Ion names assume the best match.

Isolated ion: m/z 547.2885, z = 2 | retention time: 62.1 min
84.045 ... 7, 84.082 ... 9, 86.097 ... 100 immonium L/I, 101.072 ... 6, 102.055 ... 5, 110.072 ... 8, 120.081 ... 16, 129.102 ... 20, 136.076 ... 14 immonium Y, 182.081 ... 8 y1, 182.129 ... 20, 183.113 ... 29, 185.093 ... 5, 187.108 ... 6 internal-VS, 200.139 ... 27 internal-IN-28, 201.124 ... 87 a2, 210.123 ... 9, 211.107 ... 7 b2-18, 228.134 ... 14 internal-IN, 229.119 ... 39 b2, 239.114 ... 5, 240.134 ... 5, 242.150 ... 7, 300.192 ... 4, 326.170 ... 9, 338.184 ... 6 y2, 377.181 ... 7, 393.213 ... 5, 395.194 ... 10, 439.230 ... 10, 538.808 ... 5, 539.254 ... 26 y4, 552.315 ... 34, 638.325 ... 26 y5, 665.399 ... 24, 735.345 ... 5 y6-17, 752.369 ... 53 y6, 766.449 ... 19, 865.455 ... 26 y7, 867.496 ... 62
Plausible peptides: {"DIINVSNRY": "confident"}
Theoretical neutral mass: 1092.5564 Da
Intensity explained: 57%
Organism: Homo sapiens
Order taken from the database: D1-I2, S6-N7

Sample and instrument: The sample under study is from Homo sapiens. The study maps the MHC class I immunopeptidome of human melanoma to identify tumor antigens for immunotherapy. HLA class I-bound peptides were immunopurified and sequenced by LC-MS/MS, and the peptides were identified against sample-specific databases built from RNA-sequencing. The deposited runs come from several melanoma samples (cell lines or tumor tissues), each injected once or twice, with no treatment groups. Recorded for this sample: extract: MHC class I immunoprecipitated peptides. Measurement was carried out with no protease digestion. Data were collected on orbitrap.